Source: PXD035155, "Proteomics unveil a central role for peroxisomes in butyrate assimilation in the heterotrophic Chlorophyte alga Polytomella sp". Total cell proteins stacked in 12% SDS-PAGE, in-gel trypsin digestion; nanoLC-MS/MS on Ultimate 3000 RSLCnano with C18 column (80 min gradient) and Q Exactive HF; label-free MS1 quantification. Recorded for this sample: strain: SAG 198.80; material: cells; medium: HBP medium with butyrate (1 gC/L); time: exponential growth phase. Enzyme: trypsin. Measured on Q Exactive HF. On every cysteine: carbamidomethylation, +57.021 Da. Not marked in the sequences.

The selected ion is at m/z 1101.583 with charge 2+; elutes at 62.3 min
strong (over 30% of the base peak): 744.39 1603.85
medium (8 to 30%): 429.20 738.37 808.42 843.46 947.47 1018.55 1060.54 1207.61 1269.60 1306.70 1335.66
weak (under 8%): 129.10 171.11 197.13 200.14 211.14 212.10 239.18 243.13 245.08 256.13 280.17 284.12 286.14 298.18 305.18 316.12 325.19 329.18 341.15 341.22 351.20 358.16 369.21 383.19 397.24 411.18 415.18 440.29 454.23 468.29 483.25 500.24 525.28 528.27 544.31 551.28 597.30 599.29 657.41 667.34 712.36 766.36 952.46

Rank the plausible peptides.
{"VADELAPSIVFIDEIDAVGTK": "99%"}

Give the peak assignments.
| m/z | ion |
|---|---|
| 129.10 | y1-H2O |
| 171.11 | b2 |
| 243.13 | int(EL) |
| 245.08 | int(DE) |
| 256.13 | int(APS) |
| 280.17 | int(PSI-H2O) |
| 286.14 | b3 |
| 298.18 | int(PSI) |
| 305.18 | y3 |
| 316.12 | int(ADE) |
| 329.18 | int(AVGT) |
| 358.16 | int(DEL) |
| 369.21 | int(LAPS) |
| 397.24 | int(PSIV) |
| 415.18 | b4 |
| 429.20 | int(ADEL) |
| 528.27 | b5 |
| 544.31 | int(PSIVF) |
| 947.47 | y9 |
| 1060.54 | y10 |
| 1207.61 | y11 |
| 1306.70 | y12 |
| 1603.85 | y15 |